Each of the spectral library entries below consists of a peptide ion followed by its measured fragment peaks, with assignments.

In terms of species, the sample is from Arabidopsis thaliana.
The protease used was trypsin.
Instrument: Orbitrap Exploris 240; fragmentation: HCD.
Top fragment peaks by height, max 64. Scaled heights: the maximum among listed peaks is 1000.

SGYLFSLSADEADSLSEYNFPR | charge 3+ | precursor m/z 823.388
110.072/128;120.081/966 imm(F);129.103/261
130.066/141;130.087/125;136.076/1000 imm(Y)
142.100/129;143.097/107;147.114/176
155.083/89;159.093/168;173.130/164
175.120/226 y1;183.150/87;187.145/147
199.181/102;201.125/125;204.136/165
215.141/225;226.583/461;228.103/93
233.135/99;243.136/101;272.173/353 y2
308.126/440 b3;317.219/126;366.148/361
385.248/108;419.240/95 y3;421.211/114 b4
490.230/113;498.331/105;533.283/166 y4
590.316/86;614.336/95;656.406/451
696.348/341 y5;727.444/245;772.452/113
773.451/239;774.437/219;775.430/158
805.400/92;806.395/171;825.384/262 y6
826.398/118;840.530/108;852.469/91
911.563/90;912.420/829 y7;919.468/116
968.592/397;969.578/200;1025.500/136 y8
1034.551/251;1039.633/290;1040.610/171
1110.657/164;1112.549/163 y9;1167.685/398
1227.576/173 y10;1280.741/165;1343.720/134
1344.736/151
Estimated confidence: firm

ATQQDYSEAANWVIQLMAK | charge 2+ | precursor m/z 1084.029
110.072/185;120.081/716;121.078/288
129.103/560 y1-H2O;136.076/487 imm(Y);147.113/434 y1
153.078/240;155.082/350 b2-H2O;175.120/242
181.073/371;218.151/360 y2;226.575/265
226.607/223;230.116/194;240.098/329
242.151/223;257.126/396 int(AAN);258.126/189
283.143/286 b3-H2O;294.157/213;297.157/224
349.192/506 y3;355.125/255;372.151/281 int(QQD)
373.211/391;453.213/304;462.277/404 y4
479.190/386;481.280/186;496.216/179
533.268/175;544.239/309 b5;573.312/187 y5-NH3
590.338/497 y5;600.338/1000;604.308/257
703.420/612 y6;717.393/330;802.505/287
915.449/185;917.503/278;939.460/204
956.532/181;988.565/288 y8;989.535/239
990.864/195;1030.600/264;1063.062/492
1067.534/238;1072.593/189;1076.041/262
1087.577/184;1102.614/401 y9;1173.654/520 y10
1244.686/612 y11;1257.710/397;1373.717/361 y12
1428.786/237;1460.771/547 y13;1574.824/188
1623.852/254;1624.822/192;1672.914/650
1738.867/204 y15
Estimated confidence: firm